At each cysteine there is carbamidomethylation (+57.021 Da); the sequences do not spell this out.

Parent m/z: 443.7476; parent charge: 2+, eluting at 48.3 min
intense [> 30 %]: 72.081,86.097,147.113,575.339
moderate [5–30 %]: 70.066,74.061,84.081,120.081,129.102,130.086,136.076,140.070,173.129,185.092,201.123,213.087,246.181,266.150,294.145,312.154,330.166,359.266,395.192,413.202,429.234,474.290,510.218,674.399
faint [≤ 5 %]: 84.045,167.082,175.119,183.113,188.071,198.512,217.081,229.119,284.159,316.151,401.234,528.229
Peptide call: [Gln->pyro-Glu]-QTVTDIVK
Assignment confidence: confident, 99%
Calculated monoisotopic mass: 885.4807 Da
Matched intensity: 87%
Bond coverage: 6 of 7
From protein: assimilatory sulfite reductase (NADPH) (SMACR_00661, A0A8S8ZWQ2)
Taxon: Sordaria macrospora
Fragment matches: [(72.081, "Imm-V"), (74.061, "Imm-T"), (84.045, "a1"), (84.081, "Imm-K-NH3"), (86.097, "Imm-L/I"), (129.102, "y1-H2O"), (130.086, "y1-NH3"), (147.113, "y1"), (173.129, "int. TV-CO"), (183.113, "int. TV-H2O"), (185.092, "a2"), (201.123, "int. TV"), (213.087, "b2"), (217.081, "int. TD"), (229.119, "int. DI"), (246.181, "y2"), (284.159, "a3"), (294.145, "b3-H2O"), (312.154, "b3"), (316.151, "int. VTD"), (330.166, "int. TDI"), (359.266, "y3"), (395.192, "b4-H2O"), (413.202, "b4"), (429.234, "int. VTDI"), (474.290, "y4"), (510.218, "b5-H2O"), (528.229, "b5"), (575.339, "y5")]

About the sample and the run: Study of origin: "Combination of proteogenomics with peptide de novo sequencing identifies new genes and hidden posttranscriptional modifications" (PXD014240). The sample was sourced from Sordaria macrospora. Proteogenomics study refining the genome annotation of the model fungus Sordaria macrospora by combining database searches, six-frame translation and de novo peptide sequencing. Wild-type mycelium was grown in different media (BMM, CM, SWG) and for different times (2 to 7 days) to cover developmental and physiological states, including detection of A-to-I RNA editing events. Conditions of this sample: strain: R19027 (wild type); genotype: wild type; genome: PRJNA391581; material: mycelium; time: 7 days; medium: BMM liquid medium; method: trypsin digestion, pH 8. The peptides come from proteins digested with trypsin.